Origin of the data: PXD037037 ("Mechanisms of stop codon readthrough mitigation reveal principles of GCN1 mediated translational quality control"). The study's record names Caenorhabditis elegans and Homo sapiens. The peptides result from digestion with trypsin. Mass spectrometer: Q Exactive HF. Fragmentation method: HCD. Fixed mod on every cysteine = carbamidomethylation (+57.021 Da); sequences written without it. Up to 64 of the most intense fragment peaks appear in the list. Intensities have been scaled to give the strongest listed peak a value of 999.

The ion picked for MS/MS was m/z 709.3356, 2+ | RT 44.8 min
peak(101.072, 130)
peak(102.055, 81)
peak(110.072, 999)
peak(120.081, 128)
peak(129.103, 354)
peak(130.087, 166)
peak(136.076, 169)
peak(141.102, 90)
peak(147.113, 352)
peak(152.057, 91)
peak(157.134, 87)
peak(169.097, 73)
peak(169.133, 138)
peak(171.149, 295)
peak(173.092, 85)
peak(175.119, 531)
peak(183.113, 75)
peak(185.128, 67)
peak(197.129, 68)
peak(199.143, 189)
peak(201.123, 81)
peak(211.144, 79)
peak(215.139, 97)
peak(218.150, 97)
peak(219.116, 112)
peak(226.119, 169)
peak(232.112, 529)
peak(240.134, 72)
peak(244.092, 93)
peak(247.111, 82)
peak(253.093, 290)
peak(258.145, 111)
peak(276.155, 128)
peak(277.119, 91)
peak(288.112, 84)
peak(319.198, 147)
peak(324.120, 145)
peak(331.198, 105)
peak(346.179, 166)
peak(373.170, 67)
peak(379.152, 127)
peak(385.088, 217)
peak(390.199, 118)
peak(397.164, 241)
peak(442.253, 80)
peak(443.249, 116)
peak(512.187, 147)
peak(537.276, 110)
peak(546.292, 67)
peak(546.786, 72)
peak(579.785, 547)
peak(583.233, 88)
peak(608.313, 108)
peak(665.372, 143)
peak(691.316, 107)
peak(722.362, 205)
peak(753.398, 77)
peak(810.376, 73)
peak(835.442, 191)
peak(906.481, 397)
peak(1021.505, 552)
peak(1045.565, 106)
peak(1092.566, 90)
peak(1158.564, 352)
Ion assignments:
* 175.119 = y1
* 537.276 = y4
* 608.313 = y5
* 722.362 = y6
* 835.442 = y7
* 906.481 = y8
* 1021.505 = y9
* 1158.564 = y10
* 579.785 = y10++
* 397.164 = b3
* 512.187 = b4
* 583.233 = b5
* 379.152 = b3-H2O
* 232.112 = a2
* 157.134 = internal AL-CO
* 185.128 = internal AL
* 253.093 = internal HD
* 101.072 = imm(Q)
* 110.072 = imm(H)
* 136.076 = imm(Y)
Peptide call: CVHDALNAAYQR
Confidence: 0.99
Mods: only the fixed ones
Monoisotopic mass: 1416.6568 Da
Matched intensity: 52%
Backbone bonds with an ion: 8 of 11
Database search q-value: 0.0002
From protein: alpha-glucosidase (atgp-1, Q9XVU3)
Organism: Caenorhabditis elegans
Neutral mass: 1416.657 Da